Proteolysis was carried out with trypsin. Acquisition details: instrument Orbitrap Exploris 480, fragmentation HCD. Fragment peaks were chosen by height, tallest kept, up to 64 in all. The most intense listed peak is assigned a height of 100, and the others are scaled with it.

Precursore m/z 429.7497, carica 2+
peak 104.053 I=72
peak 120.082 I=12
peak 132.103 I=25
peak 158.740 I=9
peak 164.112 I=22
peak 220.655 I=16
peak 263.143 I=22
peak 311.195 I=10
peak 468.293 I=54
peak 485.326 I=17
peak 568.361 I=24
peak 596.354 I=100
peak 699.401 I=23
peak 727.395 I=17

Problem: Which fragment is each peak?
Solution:
ion	m/z
y(1)+ +L	132.103
y(2)+ +M	263.143
b(4)+	468.293
b(5)+ +Q	596.354
b(6)+ +M	727.395
a(5)+	568.361
a(6)+	699.401
immonium M	104.053

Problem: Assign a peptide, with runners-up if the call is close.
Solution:
1) RTPLQML: 90%

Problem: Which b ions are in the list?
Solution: b4, b5 and b6.